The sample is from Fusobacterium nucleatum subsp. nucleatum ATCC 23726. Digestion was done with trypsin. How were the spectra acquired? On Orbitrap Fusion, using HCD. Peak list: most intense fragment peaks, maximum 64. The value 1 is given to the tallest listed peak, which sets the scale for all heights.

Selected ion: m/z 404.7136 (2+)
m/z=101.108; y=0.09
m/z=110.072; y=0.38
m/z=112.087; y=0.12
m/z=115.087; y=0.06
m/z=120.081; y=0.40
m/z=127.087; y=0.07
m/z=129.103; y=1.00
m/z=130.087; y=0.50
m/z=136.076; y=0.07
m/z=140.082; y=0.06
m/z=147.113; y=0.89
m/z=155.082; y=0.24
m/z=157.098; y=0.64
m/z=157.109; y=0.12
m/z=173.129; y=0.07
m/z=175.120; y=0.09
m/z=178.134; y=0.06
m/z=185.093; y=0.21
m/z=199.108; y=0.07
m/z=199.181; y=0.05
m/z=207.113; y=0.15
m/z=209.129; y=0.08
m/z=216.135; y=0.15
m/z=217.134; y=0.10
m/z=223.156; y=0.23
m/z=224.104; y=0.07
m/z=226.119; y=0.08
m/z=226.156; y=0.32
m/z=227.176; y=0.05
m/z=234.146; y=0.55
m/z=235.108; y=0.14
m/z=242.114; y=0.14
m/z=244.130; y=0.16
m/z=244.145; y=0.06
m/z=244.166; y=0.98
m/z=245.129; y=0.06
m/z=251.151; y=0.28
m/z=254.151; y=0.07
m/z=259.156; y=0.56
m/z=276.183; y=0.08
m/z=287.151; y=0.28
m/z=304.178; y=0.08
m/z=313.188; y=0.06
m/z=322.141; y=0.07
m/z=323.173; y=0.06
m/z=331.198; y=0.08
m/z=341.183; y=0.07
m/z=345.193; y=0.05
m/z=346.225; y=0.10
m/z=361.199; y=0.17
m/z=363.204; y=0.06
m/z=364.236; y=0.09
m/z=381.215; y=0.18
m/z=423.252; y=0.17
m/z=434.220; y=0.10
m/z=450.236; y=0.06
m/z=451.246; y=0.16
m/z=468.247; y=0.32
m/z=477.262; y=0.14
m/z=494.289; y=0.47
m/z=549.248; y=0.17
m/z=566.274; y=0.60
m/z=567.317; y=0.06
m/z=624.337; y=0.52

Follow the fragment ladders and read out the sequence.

In neutral form, the 2+ precursor at m/z 404.7136 has a mass of 807.413 Da.

y ladder as read from the C-terminus, with water plus a proton (19.018) as the base:
y1 147.113: +128.095 = K
y2 234.146: +87.033 = S
y3 381.215: +147.069 = F
y4 468.247: +87.032 = S
y5 567.317: +99.070 = V
y6 624.337: +57.020 = G
Step from the last y ion to MH+: 184.08 = tentatively P + S, order unknown

Take a proton (1.007) as the start and read the b series from the N-terminus:
b2 185.093: +184.086 = tentatively P + S, order unknown
b3 242.114: +57.021 = G
b4 341.183: +99.069 = V

So far the sequence reads <184.086>GVSFSK, with masses in place of the unread parts.

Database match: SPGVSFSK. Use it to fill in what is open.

184.086 = SP (calculated 184.085)
Whole peptide: calculated 807.413 Da, measured 807.413.

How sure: firm, 99%
Annotation: 129.103 [y1-H2O] | 147.113 [y1] | 157.098 [a2] | 234.146 [y2] | 624.337 [y6] | 130.087 [y1-NH3] | 120.081 [imm(F)] | 468.247 [y4] | 185.093 [b2] | 381.215 [y3] | 361.199 [y7++] | 244.130 [internal-GVS] | 216.135 [y2-H2O] | 242.114 [b3] | 101.108 [imm(K)] | 226.119 [internal-GVS-H2O] | 341.183 [b4] | 254.151 [internal-PGV] | 322.141 [internal-SFS] | 224.104 [b3-H2O] | 567.317 [y5] | 313.188 [a4] | 323.173 [b4-H2O] | 450.236 [y4-H2O] | 363.204 [y3-H2O]